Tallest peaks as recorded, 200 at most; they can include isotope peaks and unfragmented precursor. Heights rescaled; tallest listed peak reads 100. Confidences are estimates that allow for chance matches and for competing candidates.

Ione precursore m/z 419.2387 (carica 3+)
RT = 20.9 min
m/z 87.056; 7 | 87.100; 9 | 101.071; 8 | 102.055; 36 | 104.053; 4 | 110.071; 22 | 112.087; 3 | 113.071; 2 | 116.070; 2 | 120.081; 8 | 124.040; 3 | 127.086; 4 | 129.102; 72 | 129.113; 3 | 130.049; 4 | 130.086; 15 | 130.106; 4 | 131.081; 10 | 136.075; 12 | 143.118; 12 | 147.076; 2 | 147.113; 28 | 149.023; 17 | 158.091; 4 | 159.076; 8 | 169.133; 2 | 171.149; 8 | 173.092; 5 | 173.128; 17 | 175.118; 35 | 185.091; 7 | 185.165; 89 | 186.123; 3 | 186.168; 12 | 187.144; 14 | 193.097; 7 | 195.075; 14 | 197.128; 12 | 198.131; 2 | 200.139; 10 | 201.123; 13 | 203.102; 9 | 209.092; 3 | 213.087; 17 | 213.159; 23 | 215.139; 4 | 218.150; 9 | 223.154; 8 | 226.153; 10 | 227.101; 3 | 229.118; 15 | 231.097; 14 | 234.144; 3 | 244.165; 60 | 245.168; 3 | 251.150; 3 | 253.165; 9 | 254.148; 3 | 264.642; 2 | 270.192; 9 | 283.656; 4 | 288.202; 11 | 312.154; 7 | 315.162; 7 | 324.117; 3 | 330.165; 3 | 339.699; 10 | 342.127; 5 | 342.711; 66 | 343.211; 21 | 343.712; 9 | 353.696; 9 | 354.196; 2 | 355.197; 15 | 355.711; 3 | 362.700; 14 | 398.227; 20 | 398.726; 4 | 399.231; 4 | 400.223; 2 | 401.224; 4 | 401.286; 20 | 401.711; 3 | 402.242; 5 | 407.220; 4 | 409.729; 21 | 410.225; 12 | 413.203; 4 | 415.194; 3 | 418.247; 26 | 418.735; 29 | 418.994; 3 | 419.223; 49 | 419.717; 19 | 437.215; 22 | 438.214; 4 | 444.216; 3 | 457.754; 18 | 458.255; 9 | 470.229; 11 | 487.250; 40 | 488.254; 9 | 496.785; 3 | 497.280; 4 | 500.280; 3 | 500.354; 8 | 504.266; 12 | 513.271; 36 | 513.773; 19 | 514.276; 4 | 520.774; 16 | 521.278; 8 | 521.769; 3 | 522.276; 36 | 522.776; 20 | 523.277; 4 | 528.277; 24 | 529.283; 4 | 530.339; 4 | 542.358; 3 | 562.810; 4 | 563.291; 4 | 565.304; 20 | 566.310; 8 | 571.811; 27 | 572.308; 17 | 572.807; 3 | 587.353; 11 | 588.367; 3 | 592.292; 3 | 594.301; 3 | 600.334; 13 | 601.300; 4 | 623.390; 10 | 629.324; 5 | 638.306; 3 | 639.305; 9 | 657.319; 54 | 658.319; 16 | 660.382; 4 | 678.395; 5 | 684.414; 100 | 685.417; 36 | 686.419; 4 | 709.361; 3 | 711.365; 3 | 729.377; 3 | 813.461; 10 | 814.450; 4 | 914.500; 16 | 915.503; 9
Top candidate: IVETEPGKNLR 99%
Protein match: Dipeptidyl peptidase 3 (100117644, A0A7M7H393); Location: 641-651; Protein's organism: Nasonia vitripennis
Labelled peaks:
y6	684.414
a2	185.165
y6(2+)	342.711
y9-H2O(2+)	513.271
y9(2+)	522.276
y6 M+1	685.417
immonium E	102.055
y1	175.118
y10(2+)	571.811
b2	213.159
y6(2+) M+1	343.211
y7-H2O(2+)	398.227
y9(2+) M+1	522.776
y9-H2O(2+) M+1	513.773
y8(2+)	457.754
y10(2+) M+1	572.308
y8	914.500
a2 M+1	186.168
y2	288.202
y5	587.353
y7	813.461
y8 M+1	915.503
y6(2+) M+2	343.712
y8(2+) M+1	458.255
int(VET-H2O)	312.154
immonium N	87.056
y3	402.242
y6 M+2	686.419
y10-NH3(2+)	563.291
y7-H2O(2+) M+1	398.726
y9(2+) M+2	523.277
y10-H2O(2+)	562.810
y4	530.339
y1-NH3	158.091
y9-H2O(2+) M+2	514.276
y10(2+) M+2	572.807
int(VET)	330.165
immonium R-NH3	112.087
immonium R	129.113
Probably mixed in: LREEELNEPK (3+), giving y1 147.113, y2 244.165, b2 270.192, b3 399.231, y4 487.250, b4 528.277, y5 600.334, b5 657.319, y6 729.377

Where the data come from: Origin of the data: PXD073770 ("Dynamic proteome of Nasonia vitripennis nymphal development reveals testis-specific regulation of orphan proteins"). Species of origin: Nasonia vitripennis. The protein sample was treated with trypsin for digestion. Spectra from Q Exactive HF.